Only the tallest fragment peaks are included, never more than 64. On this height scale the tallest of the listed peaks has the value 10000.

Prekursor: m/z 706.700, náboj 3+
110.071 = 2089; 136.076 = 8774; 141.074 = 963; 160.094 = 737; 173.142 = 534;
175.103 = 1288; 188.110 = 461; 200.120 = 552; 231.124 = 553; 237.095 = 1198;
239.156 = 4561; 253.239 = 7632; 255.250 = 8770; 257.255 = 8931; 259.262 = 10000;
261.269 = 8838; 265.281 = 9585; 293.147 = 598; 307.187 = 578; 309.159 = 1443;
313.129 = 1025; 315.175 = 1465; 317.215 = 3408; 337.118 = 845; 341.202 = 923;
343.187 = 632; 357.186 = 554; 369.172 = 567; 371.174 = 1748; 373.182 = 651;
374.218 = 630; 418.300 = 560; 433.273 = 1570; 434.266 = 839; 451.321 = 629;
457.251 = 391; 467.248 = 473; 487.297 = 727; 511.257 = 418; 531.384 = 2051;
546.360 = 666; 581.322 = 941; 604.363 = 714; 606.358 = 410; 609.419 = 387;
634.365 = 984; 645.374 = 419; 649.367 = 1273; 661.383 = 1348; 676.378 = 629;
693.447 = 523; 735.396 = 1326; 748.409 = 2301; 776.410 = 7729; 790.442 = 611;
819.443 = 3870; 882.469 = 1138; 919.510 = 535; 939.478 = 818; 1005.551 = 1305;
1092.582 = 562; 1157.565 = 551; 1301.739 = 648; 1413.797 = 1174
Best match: [TMTpro]-QLDDYSSSVANFLQAR (99%)
Modifications: a TMTpro tag on the N-terminus
Elemental formula: C86[13C]7H145N23[15N]2O31
Cleavages seen: 12 of 15
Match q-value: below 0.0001
Protein: Arachidonate--CoA ligase (Slc27a4, A0A9J7GBT7)
Taxon: Cricetulus griseus
Measured neutral mass: 2117.078 Da
Stretches of unproven order: S8-V9, Q14-R16
What each peak is: 136.076: immonium Y, 357.186: y3-17, 374.218: y3, 433.273: b1, 487.297: y4, 546.360: b2, 634.365: y5, 661.383: b3, 748.409: y6, 776.410: b4, 819.443: y7, 939.478: b5, 1005.551: y9, 1092.582: y10

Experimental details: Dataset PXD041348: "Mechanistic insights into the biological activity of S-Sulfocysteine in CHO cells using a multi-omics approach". Sample origin: Cricetulus griseus. The sample: run type: fraction series; strain: CHO-K1 GS; material: cells; extract: tryptic peptides, high pH reversed-phase fraction; fraction: fraction 3. Proteins were subjected to digestion with trypsin. Instrument = timsTOF Pro.